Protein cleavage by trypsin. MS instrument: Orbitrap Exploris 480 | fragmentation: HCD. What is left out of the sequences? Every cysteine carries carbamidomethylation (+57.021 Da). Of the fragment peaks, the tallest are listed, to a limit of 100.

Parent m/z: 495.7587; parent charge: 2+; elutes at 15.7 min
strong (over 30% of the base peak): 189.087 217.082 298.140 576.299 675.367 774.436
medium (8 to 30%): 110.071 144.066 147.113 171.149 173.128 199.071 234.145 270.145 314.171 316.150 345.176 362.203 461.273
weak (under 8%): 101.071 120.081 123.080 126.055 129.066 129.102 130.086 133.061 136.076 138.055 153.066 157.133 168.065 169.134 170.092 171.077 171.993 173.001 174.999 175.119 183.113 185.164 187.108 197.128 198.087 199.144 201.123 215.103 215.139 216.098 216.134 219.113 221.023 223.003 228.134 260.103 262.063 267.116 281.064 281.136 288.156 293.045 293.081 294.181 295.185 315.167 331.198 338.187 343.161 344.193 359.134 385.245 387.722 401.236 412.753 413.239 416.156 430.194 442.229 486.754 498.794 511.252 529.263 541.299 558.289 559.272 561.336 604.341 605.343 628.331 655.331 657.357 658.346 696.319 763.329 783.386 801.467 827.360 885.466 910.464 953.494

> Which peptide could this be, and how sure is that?
DTVVDVQSK
ID confidence: confident

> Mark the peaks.
101.071,imm(Q)
129.102,y1-H2O
130.086,y1-NH3
147.113,y1
171.149,internal VV-CO
173.128,internal TV-CO
183.113,internal TV-H2O
187.108,internal VD-CO
189.087,a2
198.087,internal QS-H2O
199.071,b2-H2O
199.144,internal VV
201.123,internal TV
215.103,internal VD
216.098,internal QS
216.134,y2-H2O
217.082,b2
228.134,internal VQ
234.145,y2
288.156,a3
298.140,b3-H2O
314.171,internal VVD
315.167,internal VQS
316.150,b3
338.187,y6^2
343.161,internal DVQ
344.193,y3-H2O
345.176,y3-NH3
362.203,y3
387.722,y7^2
413.239,internal VVDV
430.194,internal DVQS
442.229,internal VDVQ
461.273,y4
486.754,p-H2O^2
558.289,y5-H2O
559.272,y5-NH3
576.299,y5
657.357,y6-H2O
658.346,y6-NH3
675.367,y6
774.436,y7

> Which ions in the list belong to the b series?
b2 and b3.